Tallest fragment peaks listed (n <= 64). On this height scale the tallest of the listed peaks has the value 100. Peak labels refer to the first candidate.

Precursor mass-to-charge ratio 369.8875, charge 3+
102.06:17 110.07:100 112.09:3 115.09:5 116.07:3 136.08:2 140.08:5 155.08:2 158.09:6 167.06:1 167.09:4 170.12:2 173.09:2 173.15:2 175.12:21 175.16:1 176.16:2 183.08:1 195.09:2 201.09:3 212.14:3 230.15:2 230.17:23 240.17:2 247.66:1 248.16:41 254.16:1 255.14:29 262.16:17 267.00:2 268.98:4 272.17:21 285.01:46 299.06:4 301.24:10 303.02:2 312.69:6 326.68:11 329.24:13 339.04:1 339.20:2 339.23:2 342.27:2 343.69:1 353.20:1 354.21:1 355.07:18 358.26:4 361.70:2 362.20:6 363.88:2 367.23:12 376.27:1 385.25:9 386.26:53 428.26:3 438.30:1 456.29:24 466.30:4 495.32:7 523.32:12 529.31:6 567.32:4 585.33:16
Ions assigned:
110.07  imm H
386.26  b2
255.14  y2-NH3
456.29  y4
230.17  intact tag
175.12  y1
272.17  y2
102.06  imm E
262.16  b3 2+
585.33  y5
329.24  b1
523.32  b3
326.68  b4 2+
301.24  a1
385.25  y3
495.32  a3
158.09  y1-NH3
362.20  b5 2+
567.32  y5-H2O
167.09  internal GH-CO
358.26  a2
201.09  internal EA
112.09  imm R-NH3
195.09  internal GH
363.88  parent-H2O 3+
361.70  y6 2+
173.09  internal EA-CO
254.16  y2-H2O
183.08  internal EA-H2O
353.20  b5-H2O 2+
Top hit: (+229.16)-VGHEALPR (99%)
Formula: C46[13C]4H83N14[15N]O13 | Theoretical neutral mass: 1106.6399 Da | Bond coverage: 7 of 7 | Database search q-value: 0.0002 | Neutral mass: 1106.641 Da | Order not fixed by the main ion series: none

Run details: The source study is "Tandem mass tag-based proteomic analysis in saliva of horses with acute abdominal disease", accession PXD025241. Sample origin: Equus caballus. The sample: material: saliva; mixed conditions: acute abdominal disease and healthy horses with pooled internal standard. Digestion protease: trypsin. Measured on Q Exactive Plus.